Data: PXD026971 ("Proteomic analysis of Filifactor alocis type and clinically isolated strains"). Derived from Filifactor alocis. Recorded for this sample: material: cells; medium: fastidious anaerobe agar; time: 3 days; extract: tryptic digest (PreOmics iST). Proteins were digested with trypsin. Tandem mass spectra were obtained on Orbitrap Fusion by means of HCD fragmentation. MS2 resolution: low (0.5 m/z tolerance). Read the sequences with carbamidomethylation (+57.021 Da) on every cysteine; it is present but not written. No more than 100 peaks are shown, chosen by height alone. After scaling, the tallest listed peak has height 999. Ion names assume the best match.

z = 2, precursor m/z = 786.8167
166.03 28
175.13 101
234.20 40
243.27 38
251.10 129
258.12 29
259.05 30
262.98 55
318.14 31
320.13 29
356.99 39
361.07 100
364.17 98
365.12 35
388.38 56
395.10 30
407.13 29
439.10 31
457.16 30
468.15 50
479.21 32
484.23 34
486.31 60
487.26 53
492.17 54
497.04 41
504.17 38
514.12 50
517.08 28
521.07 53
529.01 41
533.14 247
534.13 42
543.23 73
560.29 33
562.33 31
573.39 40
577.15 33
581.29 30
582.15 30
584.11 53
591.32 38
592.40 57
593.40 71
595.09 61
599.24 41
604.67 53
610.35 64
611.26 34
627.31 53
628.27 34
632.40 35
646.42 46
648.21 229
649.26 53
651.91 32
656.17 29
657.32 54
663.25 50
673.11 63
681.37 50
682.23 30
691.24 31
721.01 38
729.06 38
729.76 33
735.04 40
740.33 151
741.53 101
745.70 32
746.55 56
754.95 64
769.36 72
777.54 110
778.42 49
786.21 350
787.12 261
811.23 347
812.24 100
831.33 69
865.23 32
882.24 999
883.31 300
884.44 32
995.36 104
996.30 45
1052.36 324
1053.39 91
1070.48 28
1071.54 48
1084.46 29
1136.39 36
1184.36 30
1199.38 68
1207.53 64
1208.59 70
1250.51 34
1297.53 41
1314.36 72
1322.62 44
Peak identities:
175.13	y1 +R
361.07	y3 +AD
533.14	y5 +GD
648.21	y6 +D
811.23	y7 +Y
882.24	y8 +A
995.36	y9 +I
1052.36	y10 +G
1199.38	y11 +M(ox)
1314.36	y12 +D
259.05	b3 +NGS
521.07	b5 +DM(ox)
691.24	b7 +GI
865.23	y8-NH3
356.99	b4-NH3
673.11	b7-H2O
1184.36	a12
777.54	precursor-H2O^2
534.13	y5 M+1
649.26	y6 M+1
812.24	y7 M+1
883.31	y8 M+1
996.30	y9 M+1
1053.39	y10 M+1
Sequence: NGSDM(ox)GIAYDGDADR
Confidence: 99%
Runners-up: none
Chemical formula: C61H93N19O28S
Precursor error: +1.9 ppm
Matched intensity: 47%
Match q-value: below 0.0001
From protein: Phosphoglucosamine mutase (glmM, D6GS12)
Position in protein: 231-245